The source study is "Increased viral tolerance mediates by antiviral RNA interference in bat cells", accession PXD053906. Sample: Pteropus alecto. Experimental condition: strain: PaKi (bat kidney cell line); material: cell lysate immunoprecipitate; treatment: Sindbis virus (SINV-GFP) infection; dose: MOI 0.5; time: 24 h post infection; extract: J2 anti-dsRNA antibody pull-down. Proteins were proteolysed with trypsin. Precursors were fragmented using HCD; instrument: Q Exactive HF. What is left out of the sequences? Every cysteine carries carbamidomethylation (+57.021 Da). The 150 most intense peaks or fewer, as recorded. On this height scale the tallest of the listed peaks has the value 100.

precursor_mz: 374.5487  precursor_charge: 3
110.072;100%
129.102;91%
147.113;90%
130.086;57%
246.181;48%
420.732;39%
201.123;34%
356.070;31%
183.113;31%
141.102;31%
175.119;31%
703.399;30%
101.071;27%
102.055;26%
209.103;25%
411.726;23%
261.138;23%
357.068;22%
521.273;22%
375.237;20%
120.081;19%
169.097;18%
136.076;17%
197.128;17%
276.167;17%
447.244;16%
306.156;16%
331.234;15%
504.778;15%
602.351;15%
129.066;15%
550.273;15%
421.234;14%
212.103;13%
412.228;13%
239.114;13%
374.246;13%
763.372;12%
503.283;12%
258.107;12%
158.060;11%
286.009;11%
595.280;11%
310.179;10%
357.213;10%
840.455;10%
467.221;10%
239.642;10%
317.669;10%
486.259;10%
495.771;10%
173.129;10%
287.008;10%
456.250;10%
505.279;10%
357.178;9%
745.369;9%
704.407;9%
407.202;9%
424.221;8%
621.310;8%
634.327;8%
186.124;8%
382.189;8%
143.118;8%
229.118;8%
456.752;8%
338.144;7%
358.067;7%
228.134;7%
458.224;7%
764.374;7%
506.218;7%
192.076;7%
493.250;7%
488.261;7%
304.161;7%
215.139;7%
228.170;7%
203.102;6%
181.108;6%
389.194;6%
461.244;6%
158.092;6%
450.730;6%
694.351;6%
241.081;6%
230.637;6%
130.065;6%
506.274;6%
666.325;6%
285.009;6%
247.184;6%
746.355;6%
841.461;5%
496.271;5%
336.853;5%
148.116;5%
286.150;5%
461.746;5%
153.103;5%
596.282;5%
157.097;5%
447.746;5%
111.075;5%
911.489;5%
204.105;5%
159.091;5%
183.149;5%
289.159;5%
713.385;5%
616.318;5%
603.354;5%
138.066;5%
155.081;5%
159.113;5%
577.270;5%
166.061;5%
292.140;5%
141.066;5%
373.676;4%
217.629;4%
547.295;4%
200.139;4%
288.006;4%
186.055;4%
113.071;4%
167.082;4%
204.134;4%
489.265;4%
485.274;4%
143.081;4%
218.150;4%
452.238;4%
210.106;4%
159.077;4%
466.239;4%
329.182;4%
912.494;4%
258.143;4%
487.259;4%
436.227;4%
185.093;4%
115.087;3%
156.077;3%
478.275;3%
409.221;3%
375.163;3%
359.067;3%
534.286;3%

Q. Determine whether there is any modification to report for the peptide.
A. No modifications to list.

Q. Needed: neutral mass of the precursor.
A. 1120.624 Da; that is (m/z − 1.00728) times 3.

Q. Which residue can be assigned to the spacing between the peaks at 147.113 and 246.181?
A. The observed gap, 99.068, agrees with the residue mass of valine (V), 99.068.

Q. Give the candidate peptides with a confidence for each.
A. LPAHTVQEVK - 99%

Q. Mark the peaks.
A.
ion	m/z
H immonium	110.07
y1-H2O	129.10
y1	147.11
y1-NH3	130.09
y2	246.18
y7++	420.73
y6	703.40
Q immonium	101.07
E immonium	102.06
y7-H2O++	411.73
y8-H2O++	447.24
int PAH	306.16
y9++	504.78
y5	602.35
y7++ M+1	421.23
y7-H2O++ M+1	412.23
y4	503.28
b6++	310.18
y3-H2O	357.21
y7	840.46
y4-NH3	486.26
y9-H2O++	495.77
y8++	456.25
y9++ M+1	505.28
int VQE	357.18
y6 M+1	704.41
int PAHT	407.20
int PAHTVQ	634.33
y8++ M+1	456.75
int TVQE	458.22
b9++	488.26
y2-H2O	228.17
int PAHTV	506.27
y2 M+1	247.18
y7 M+1	841.46
y9-H2O++ M+1	496.27
y9+++	336.85
y1 M+1	148.12
y8-H2O++ M+1	447.75
H immonium M+1	111.08
y8	911.49
a2	183.15
y5 M+1	603.35
y4-H2O	485.27
int HTVQ	466.24
int TVQ	329.18
y8 M+1	912.49
y4-NH3 M+1	487.26
int AHTV	409.22